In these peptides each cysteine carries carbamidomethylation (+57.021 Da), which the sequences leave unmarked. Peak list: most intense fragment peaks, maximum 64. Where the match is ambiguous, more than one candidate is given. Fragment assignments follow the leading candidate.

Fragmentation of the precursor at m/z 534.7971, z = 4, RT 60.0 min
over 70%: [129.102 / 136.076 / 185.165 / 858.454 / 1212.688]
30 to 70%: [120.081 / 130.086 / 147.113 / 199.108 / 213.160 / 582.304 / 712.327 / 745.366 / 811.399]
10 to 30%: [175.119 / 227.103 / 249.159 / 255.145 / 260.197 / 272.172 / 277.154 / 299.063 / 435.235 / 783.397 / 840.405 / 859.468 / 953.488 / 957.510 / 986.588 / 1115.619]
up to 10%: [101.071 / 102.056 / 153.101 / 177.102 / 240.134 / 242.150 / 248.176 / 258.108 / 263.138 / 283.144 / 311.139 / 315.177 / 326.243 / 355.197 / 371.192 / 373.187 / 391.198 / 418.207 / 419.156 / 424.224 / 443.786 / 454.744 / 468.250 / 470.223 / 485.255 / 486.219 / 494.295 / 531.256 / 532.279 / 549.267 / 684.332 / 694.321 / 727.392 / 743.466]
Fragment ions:
* 147.11 = y1 +K
* 260.20 = y2 +I
* 743.47 = y6
* 986.59 = y8 +KD
* 1212.69 = y10 +PE
* 391.20 = b3 +KFD
* 549.27 = b5 +AS
* 712.33 = b6 +Y
* 811.40 = b7 +V
* 129.10 = y1-H2O
* 130.09 = y1-NH3
* 373.19 = b3-H2O
* 531.26 = b5-H2O
* 694.32 = b6-H2O
* 248.18 = a2
* 684.33 = a6
* 355.20 = PEK internal
* 371.19 = LQE internal
* 470.22 = PEKD internal
* 486.22 = DLQE internal
* 101.07 = Imm-Q
* 102.06 = Imm-E
* 120.08 = Imm-F
* 136.08 = Imm-Y
Call: KFDASYVIPEKDLQEIIK
P(correct): 99%
PTMs: none | Calculated mass: 2135.1514 Da | Mass error: +3.7 ppm | Explained intensity: 44% | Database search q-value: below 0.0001 | Observed mass: 2135.159 Da | Order not shown by the fragments: K1-D3, A4-S5, P9-E10, K11-D12, L13-I16

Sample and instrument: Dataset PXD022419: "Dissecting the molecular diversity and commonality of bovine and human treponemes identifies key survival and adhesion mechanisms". Recorded for this sample: material: cell pellet. Digestion: trypsin. These spectra were measured on Q Exactive.